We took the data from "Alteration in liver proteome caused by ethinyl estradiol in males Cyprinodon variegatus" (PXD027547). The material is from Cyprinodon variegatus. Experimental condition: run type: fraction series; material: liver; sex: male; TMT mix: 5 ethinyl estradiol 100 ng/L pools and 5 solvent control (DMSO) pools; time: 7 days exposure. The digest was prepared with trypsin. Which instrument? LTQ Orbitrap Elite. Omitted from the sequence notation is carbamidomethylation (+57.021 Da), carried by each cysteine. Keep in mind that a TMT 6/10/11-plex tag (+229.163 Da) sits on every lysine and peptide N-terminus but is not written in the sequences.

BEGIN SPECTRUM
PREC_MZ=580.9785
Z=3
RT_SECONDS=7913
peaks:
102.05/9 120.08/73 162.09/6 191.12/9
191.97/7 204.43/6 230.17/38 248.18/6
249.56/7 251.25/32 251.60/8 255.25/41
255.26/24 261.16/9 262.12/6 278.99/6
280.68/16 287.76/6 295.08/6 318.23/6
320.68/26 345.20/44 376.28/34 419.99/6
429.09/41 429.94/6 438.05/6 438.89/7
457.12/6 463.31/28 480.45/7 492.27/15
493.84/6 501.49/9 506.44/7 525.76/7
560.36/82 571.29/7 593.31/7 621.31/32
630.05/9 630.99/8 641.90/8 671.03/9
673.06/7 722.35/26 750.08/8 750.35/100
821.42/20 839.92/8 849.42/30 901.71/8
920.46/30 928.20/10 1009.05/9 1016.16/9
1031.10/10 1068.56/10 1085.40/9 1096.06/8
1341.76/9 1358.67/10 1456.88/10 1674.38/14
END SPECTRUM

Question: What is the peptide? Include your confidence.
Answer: N[Deamidated]FEEVAFNPSK [99%]

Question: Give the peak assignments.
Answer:
m/z 102.05: imm E
m/z 120.08: imm F
m/z 230.17: whole tag
m/z 262.12: int. FN
m/z 280.68: y3^2+
m/z 345.20: b1
m/z 376.28: y1
m/z 463.31: y2
m/z 492.27: b2
m/z 560.36: y3
m/z 593.31: a3
m/z 621.31: b3
m/z 722.35: a4
m/z 750.35: b4
m/z 849.42: b5
m/z 920.46: b6